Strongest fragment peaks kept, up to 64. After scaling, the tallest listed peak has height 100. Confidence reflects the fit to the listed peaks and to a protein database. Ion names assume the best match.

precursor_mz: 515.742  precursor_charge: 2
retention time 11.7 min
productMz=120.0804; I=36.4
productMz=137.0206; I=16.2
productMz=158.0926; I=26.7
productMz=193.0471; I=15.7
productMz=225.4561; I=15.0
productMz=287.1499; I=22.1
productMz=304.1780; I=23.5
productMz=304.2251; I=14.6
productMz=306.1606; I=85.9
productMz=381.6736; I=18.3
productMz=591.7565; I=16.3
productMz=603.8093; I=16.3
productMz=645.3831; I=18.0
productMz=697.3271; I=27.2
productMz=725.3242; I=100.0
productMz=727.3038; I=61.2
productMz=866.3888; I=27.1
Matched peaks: b5+ = 725.3242, y2+ = 306.1606, y5+ = 727.3038, imm F = 120.0804, a5+ = 697.3271, y6-NH3+ = 866.3888, y1-NH3+ = 158.0926, b2+ = 304.1780, b2-NH3+ = 287.1499
Likeliest peptide: FRYEEMR
How sure: favoured

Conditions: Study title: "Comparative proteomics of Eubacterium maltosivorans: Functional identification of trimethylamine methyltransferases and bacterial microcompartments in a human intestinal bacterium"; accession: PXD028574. The sample was prepared from Eubacterium maltosivorans. The sample: material: cells; medium: basal medium with 2.5 g/L peptone and 2.5 g/L yeast extract; treatment: carnitine; dose: 20 mM; time: late exponential phase. Digested with trypsin. Mass spectrometer Orbitrap Exploris 480, fragmentation HCD.